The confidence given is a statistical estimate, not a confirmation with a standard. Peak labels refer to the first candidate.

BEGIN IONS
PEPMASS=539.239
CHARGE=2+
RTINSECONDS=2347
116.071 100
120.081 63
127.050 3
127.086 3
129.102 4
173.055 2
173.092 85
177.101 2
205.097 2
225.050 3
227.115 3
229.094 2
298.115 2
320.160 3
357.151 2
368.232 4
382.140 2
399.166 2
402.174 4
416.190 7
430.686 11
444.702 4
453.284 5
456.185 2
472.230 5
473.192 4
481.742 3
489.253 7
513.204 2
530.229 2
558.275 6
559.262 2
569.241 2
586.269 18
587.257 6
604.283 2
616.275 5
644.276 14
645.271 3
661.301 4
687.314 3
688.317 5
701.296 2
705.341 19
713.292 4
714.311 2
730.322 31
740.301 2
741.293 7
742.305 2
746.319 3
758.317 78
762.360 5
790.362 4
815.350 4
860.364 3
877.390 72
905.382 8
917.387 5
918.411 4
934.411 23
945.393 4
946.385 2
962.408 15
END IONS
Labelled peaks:
mz,ion
116.071,y1
173.092,y2
320.160,y3
173.055,b2
416.190,b4
530.229,b6
587.257,b7
644.276,b8
758.317,b9
905.382,b10
962.408,b11
645.271,y8-NH3
444.702,y10-NH3^2
399.166,b4-NH3
456.185,b5-NH3
513.204,b6-NH3
569.241,b7-H2O
740.301,b9-H2O
741.293,b9-NH3
945.393,b11-NH3
473.192,b11-NH3^2
559.262,a7
730.322,a9
877.390,a10
934.411,a11
177.101,int. FG-CO
205.097,int. FG
229.094,int. GGN
120.081,imm. F
Possible identities:
1. GDSRGGGGNFGP - 99%
Molecular formula: C43H64N16O17
Theoretical neutral mass: 1076.4635 Da
Matched intensity: 77%
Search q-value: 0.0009
Source protein: Heterogeneous nuclear ribonucleoproteins A2/B1 (HNRNPA2B1, P22626)
Protein positions: 210-221
Organism: Homo sapiens
Order not fixed by the main ion series: G1-D2, S3-R4

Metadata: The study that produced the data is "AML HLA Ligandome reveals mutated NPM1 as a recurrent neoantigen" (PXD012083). The sample is from Homo sapiens. The study profiles HLA class I and class II (HLA-DR) ligandomes of primary acute myeloid leukemia tumor samples and two AML cell lines to look for endogenous neoantigens from recurrent shared mutations such as NPM1. Thirteen patient PBMC samples were each measured three times with complementary acquisition methods on an Orbitrap Elite, and the cell lines were measured on a Fusion Lumos. Experimental condition: material: peripheral blood mononuclear cells; clinical group: acute myeloid leukemia; extract: HLA-bound peptides (immunoprecipitation). Protease treatment was omitted before the peptides were measured. Fragmentation mode: HCD.